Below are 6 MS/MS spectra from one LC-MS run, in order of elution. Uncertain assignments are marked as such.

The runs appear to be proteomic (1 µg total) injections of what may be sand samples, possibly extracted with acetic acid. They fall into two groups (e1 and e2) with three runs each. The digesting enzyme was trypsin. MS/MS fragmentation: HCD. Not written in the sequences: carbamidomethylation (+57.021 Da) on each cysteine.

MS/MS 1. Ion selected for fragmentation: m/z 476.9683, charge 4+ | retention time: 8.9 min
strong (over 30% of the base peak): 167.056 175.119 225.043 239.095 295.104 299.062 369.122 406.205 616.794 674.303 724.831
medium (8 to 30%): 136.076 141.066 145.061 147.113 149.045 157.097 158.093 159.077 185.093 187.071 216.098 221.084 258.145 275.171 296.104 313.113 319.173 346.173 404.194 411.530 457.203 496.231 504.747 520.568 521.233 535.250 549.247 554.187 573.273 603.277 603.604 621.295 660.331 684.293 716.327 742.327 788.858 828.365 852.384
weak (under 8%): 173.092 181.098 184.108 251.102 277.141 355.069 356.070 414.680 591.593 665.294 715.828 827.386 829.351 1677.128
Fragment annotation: Y immonium = 136.08; a2 = 157.10; y1-17 = 158.09; y1 = 175.12; b2 = 185.09; y3 = 319.17; y4 = 406.21; y11^3 = 411.53; b5 = 457.20; y9-17^2 = 496.23; y9^2 = 504.75; y5 = 521.23; y10^2 = 573.27; y17^3 = 603.28; y11^2 = 616.79; y12-18^2 = 665.29; y12^2 = 674.30; y6 = 684.29; y13-18^2 = 715.83; y13-18^2+i = 716.33; y13^2 = 724.83; y14^2 = 788.86; b16-18^2 = 828.37; y8 = 852.38
Top candidate: PSGSQTDSHRPAYDSSGR
Assignment confidence: very strong
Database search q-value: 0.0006

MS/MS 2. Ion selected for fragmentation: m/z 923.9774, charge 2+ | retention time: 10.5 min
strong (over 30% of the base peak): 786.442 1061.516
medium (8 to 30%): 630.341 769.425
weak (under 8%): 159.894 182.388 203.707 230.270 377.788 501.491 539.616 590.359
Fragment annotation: y9 = 1061.52
Top candidate: VDDKDVLVEVELEESK at M+1
Assignment confidence: weak

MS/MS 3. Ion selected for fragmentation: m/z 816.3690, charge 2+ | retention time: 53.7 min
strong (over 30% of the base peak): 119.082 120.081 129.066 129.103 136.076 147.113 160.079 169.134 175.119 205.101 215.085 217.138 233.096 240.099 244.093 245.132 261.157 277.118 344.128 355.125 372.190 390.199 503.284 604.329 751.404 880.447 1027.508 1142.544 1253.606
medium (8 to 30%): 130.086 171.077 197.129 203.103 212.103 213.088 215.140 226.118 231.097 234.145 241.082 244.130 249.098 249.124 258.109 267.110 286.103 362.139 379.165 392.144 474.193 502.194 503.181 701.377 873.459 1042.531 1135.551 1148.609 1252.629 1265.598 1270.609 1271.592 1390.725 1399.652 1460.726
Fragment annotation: F immonium = 120.08; y1-18 = 129.10; y1-17 = 130.09; y1 = 147.11; int(TL-18) = 197.13; int(TE-28) = 203.10; a2 = 205.10; int(TE-18) = 213.09; b2-18 = 215.09; int(TL) = 215.14; int(TE) = 231.10; b2 = 233.10; int(EQ-18) = 240.10; int(QD) = 244.09; y2-17 = 244.13; int(FT) = 249.12; int(EQ) = 258.11; y2 = 261.16; int(FE) = 277.12; b3-18 = 344.13; b3 = 362.14; y3-18 = 372.19; y3 = 390.20; int(DFE) = 392.14; y4 = 503.28; y5 = 604.33; y6 = 751.40; y7 = 880.45; y8 = 1027.51; y9 = 1142.54; y10 = 1270.61; y11 = 1399.65
Top candidate: MTEQDFEFTLENK
Assignment confidence: very strong
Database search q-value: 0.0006
Specificity: one end was not made by the enzyme

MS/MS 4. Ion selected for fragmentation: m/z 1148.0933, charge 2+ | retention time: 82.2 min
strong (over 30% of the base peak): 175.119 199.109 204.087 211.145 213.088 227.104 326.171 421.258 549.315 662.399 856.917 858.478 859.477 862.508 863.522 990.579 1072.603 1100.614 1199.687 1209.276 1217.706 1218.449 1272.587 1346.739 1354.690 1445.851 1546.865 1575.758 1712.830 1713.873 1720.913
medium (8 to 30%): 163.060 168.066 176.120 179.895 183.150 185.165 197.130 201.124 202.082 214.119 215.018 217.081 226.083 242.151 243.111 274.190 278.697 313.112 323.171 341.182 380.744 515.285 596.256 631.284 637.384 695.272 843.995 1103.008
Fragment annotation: y1 = 175.12; y1+i = 176.12; b2 = 214.12; y2 = 274.19; y3 = 421.26; y4 = 549.32; y5 = 662.40; y7 = 862.51; y8 = 990.58; y10-18 = 1199.69; y10 = 1217.71; y11 = 1346.74; y13 = 1546.87; y15 = 1720.91
Top candidate: VNTDGSSSTVENLQSLLQFVR at M+1
Assignment confidence: very strong
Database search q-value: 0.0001

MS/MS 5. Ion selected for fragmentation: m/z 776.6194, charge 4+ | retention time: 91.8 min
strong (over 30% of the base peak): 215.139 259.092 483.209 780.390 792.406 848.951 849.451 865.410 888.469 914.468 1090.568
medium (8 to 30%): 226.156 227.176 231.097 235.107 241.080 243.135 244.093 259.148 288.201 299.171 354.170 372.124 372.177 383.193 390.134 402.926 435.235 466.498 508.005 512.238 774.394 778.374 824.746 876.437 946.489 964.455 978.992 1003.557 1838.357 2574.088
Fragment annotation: a2 = 215.14; b2 = 243.14; int(AQV) = 299.17; b3-18 = 354.17; int(EEM-18) = 372.12; b3 = 372.18; int(PGVE) = 383.19; int(EEM) = 390.13; b4-18 = 483.21; int(PGVEE) = 512.24; y22^3 = 780.39; y15^2 = 792.41; y16^2 = 848.95; y16^2+i = 849.45; y17^2 = 914.47; y18^2 = 978.99; y9 = 1003.56; y10 = 1090.57
Top candidate: ELEEMMPGVEEMIADAVHSAAQVEETKK at M+2
Assignment confidence: strong
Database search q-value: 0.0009

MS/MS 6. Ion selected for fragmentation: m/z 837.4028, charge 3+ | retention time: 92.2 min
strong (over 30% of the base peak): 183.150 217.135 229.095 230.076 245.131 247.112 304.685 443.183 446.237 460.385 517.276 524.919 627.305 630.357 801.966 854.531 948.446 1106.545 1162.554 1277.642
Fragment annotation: b3 = 230.08; b5 = 443.18; y4 = 446.24; y5 = 517.28; y6 = 630.36
Top candidate: GGDNVASMALALMDGGSSLMLANNAK at M+2
Assignment confidence: weak